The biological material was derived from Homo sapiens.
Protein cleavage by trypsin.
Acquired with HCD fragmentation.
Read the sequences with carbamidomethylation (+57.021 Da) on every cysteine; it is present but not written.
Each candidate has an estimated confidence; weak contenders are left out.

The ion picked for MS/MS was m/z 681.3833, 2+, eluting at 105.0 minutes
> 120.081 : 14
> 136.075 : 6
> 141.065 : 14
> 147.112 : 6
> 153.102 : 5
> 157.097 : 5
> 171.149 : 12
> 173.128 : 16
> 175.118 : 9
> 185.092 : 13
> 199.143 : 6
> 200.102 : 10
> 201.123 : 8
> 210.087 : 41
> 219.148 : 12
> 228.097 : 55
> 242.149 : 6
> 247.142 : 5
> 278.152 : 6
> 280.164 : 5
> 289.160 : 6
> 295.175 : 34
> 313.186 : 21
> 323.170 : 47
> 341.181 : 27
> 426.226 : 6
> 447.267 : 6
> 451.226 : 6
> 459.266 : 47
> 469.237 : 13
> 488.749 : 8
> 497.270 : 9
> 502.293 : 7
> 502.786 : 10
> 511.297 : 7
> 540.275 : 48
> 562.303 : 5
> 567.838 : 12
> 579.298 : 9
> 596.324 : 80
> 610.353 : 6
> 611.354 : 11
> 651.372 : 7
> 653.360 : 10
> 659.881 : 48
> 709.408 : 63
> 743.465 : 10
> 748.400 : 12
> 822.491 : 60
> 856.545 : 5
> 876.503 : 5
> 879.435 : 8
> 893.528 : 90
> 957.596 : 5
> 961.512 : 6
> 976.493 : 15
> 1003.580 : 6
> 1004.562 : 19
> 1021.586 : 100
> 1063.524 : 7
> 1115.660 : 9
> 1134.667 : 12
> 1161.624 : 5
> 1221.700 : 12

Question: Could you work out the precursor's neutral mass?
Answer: That works out to 1360.752 Da: (m/z − 1.00728) × 2.

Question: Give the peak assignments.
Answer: 175.118 y1+ +R | 289.160 y2+ +N | 459.266 y4+ +GL | 596.324 y5+ +H | 709.408 y6+ +I | 822.491 y7+ +L | 893.528 y8+ +A | 447.267 y8++ | 1021.586 y9+ +Q | 511.297 y9++ | 1134.667 y10+ +I | 567.838 y10++ | 1221.700 y11+ +S | 611.354 y11++ | 141.065 b1+ +(carb)-P | 228.097 b2+ +S | 341.181 b3+ +I | 469.237 b4+ +Q | 540.275 b5+ +A | 653.360 b6+ +L | 579.298 y5-NH3+ | 876.503 y8-NH3+ | 1004.562 y9-NH3+ | 502.786 y9-NH3++ | 210.087 b2-H2O+ | 323.170 b3-H2O+ | 451.226 b4-H2O+ | 200.102 a2+ | 313.186 a3+ | 173.128 int SI-CO | 201.123 int SI | 242.149 int IQ

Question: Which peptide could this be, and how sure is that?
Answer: (carb)-PSIQALIHGLNR, probability 99%